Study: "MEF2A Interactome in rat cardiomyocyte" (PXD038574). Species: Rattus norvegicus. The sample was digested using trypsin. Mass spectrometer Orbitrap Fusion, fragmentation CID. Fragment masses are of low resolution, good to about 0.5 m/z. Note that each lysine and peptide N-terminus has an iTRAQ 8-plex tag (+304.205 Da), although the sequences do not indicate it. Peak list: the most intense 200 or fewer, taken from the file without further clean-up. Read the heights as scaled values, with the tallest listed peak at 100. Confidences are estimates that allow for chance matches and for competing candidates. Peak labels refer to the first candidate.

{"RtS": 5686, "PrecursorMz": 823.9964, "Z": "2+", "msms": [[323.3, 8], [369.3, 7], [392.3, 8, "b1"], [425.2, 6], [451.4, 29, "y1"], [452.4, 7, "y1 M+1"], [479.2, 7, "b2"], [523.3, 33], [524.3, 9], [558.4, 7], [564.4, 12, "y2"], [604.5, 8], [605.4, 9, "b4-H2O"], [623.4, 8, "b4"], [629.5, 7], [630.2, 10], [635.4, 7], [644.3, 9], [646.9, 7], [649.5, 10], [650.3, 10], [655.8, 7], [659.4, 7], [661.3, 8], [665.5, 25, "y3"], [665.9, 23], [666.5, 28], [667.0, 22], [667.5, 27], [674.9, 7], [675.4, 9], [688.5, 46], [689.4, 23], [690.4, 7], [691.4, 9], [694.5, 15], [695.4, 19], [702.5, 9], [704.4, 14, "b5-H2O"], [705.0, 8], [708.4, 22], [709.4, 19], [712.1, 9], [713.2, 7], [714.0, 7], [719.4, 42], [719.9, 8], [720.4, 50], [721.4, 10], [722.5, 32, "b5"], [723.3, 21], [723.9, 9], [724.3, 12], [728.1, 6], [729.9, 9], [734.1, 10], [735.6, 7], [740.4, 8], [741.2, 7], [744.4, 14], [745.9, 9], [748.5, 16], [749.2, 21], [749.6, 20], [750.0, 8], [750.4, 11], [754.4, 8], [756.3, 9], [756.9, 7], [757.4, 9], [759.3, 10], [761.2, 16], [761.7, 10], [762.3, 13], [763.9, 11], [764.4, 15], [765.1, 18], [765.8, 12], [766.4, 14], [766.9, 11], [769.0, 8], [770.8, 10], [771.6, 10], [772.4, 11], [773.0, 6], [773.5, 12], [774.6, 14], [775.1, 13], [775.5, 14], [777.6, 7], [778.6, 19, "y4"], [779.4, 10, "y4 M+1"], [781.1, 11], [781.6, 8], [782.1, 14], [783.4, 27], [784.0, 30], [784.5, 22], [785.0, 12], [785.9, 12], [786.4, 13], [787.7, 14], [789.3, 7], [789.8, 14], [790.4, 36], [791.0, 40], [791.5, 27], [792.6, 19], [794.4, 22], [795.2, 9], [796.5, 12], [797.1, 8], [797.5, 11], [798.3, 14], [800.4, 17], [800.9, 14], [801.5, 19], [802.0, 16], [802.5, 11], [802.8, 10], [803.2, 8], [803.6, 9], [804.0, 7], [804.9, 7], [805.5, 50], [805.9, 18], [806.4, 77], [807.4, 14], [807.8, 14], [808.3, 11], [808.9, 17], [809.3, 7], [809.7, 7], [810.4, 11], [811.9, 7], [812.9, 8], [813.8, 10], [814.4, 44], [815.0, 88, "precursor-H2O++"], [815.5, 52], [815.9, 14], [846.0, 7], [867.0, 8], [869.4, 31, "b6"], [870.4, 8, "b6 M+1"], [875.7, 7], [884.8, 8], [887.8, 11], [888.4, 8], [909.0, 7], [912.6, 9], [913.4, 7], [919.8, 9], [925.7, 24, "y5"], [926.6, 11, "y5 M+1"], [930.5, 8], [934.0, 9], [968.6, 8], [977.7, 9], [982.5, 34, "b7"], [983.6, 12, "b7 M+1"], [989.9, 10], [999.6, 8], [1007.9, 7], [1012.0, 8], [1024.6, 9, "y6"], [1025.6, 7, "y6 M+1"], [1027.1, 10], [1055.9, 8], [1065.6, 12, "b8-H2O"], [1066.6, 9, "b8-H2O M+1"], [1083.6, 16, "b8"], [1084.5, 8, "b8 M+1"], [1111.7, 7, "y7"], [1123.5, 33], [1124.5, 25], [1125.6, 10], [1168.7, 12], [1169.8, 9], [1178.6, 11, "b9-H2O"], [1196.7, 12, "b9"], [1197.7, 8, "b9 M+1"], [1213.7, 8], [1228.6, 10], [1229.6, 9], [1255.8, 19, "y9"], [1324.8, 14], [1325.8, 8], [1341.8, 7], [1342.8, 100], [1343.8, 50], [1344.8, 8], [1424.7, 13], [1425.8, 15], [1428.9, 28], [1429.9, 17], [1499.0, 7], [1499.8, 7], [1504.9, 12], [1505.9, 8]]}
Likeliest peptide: SSGSVFITLK (99%)
Chemical formula: C61[13C]14H127N17[15N]2O21
Calculated mass: 1645.9864 Da
Precursor mass error: -5.0 ppm
Intensity explained: 17%
Bond coverage: 9 of 9
Order taken from the database: none